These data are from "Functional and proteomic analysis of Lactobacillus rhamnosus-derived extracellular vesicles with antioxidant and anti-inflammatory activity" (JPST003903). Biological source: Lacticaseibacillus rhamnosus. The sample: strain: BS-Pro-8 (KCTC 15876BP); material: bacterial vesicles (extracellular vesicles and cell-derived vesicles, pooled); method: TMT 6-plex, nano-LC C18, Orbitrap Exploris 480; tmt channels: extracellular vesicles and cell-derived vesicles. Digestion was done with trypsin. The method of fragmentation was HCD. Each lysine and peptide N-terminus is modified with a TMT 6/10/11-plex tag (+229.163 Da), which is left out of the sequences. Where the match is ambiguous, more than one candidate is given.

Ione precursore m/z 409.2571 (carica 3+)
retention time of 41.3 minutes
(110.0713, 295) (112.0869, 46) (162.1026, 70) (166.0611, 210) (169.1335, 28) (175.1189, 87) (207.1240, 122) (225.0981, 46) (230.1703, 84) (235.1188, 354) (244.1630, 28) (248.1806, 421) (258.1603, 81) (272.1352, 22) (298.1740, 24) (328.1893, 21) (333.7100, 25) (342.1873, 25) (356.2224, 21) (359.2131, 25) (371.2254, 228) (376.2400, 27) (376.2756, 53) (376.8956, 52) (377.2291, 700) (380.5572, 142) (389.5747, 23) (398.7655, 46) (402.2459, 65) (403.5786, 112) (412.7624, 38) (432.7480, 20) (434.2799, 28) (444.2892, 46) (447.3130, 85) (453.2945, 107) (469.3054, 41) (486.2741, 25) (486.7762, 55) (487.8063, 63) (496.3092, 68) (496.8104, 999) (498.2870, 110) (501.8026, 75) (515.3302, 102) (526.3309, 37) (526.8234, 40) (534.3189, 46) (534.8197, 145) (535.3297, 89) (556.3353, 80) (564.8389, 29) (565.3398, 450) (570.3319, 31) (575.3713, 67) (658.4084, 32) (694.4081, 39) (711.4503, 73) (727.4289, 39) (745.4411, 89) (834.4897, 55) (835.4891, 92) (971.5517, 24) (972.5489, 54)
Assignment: ERPVLLNR, probability 0.90
Monoisotopic mass: 1224.7505 Da; Precursor mass error: -0.9 ppm; Intensity explained: 15%; Cleavages seen: 6 of 7; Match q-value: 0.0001; Source protein: DNA-directed RNA polymerase subunit beta' (rpoC, A0A508ZAW6); Position in protein: 407-414; Organism: Lacticaseibacillus rhamnosus; Neutral mass: 1224.749 Da; Residues whose order the peaks leave open: P3-V4
Assigned peaks: 175.1189 = y1, 402.2459 = y3, 515.3302 = y4, 711.4503 = y6, 434.2799 = y7^2, 359.2131 = b1, 258.1603 = b2^2, 356.2224 = b4^2, 412.7624 = b5^2, 469.3054 = b6^2, 526.3309 = b7^2, 272.1352 = y2-NH3, 498.2870 = b2-NH3, 298.1740 = b3-NH3^2, 694.4081 = b4-NH3, 403.5786 = precursor-NH3^3, 112.0869 = imm(R-NH3), 230.1703 = cleaved tag